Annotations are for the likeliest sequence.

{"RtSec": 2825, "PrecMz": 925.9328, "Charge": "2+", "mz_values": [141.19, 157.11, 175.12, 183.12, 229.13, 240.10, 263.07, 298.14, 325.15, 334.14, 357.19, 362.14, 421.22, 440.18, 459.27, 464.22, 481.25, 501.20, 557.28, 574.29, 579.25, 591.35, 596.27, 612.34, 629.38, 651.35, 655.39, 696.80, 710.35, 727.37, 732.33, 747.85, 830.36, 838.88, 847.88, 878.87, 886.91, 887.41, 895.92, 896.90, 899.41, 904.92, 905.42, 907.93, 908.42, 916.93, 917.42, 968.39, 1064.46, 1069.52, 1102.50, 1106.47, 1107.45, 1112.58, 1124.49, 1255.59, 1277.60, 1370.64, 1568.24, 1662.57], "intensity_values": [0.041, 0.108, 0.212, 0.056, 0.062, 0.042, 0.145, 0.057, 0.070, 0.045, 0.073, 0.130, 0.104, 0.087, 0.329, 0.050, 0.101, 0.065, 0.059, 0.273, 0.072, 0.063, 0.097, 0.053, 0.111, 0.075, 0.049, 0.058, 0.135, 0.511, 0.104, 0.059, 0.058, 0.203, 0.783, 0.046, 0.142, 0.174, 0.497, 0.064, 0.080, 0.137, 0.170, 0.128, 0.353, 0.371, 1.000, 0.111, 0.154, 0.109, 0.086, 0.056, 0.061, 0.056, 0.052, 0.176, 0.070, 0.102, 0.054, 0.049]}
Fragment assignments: 175.12 y1 +R; 459.27 y5; 596.27 y6 +D(+21.98); 1124.49 y12; 747.85 y16(2+); 847.88 y18(2+) +AE; 357.19 b3 +RAE; 612.34 b6 +AAI; 727.37 b7 +D; 1069.52 b11; 1255.59 b13 +AD; 696.80 b14(2+) +D(+21.98); 732.33 b15(2+) +A; 838.88 b18(2+) +AAA; 157.11 y1-H2O; 229.13 y2-NH3; 579.25 y6-NH3; 481.25 b5-H2O; 710.35 b7-NH3; 830.36 b18-NH3(2+); 916.93 p-H2O(2+); 917.42 p-NH3(2+)
Peptide matches:
- RAEAAIDAAAEADDAAAAR + a sodium ion in place of a proton (+21.982 Da) (site open): 90%
Precursor neutral mass: 1849.851 Da

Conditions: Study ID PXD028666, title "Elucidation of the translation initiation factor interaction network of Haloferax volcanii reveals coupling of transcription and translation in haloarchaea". The biological source of the sample is Haloferax volcanii. The study maps the protein-protein interaction network of archaeal translation initiation factors and RNA polymerase subunits in Haloferax volcanii. N-terminally His6-tagged baits were overproduced in deletion or wild-type strains, affinity isolated under high salt, and co-isolated proteins identified by LC-MS/MS, with DHFR-overproducing and empty-vector strains as negative controls, in three biological replicates. Experimental condition: material: cytoplasmic extract, nickel affinity eluate; extract: His6-tag co-affinity isolation, tryptic digest. The proteins underwent trypsin digestion. The mass spectrometer used was LTQ Orbitrap Velos, with HCD as the fragmentation method.